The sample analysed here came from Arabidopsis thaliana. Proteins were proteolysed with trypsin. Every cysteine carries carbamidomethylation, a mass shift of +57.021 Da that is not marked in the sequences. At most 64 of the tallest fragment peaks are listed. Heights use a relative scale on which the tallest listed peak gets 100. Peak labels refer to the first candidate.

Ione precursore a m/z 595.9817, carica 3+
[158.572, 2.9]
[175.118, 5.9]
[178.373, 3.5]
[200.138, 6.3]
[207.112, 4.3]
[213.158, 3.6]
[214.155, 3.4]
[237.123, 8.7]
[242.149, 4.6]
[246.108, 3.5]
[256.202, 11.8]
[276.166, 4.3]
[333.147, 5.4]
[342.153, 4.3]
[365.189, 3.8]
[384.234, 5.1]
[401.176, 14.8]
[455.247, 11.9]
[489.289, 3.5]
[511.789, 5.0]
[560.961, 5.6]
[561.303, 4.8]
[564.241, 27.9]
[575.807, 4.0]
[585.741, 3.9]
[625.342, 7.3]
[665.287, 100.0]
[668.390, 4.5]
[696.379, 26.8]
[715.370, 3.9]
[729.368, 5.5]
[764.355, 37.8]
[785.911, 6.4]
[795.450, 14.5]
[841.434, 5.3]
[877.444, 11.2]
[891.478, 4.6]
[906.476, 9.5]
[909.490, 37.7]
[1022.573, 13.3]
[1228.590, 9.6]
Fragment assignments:
175.118 y1+ +R
401.176 y3+ +ED[Dehydrated]
564.241 y4+ +Y
665.287 y5+ +T
333.147 y5++
764.355 y6+ +V
877.444 y7+ +L
342.153 b3+ +FGH
625.342 b6+ +LGL
696.379 b7+ +A
795.450 b8+ +V
909.490 b9+ +N
1022.573 b10+ +L
511.789 b10++
891.478 b9-H2O+
213.158 int(LV)
242.149 int(GLA)
365.189 int(GHLG)
Interpretation: FGHLGLAVNLVTYED[Dehydrated]R
Probability correct: 65%
Close rivals: FGHLGLAVNLVTYE[Dehydrated]DR, probability 25%
The fragments leave the site open.
Neutral mass: 1784.923 Da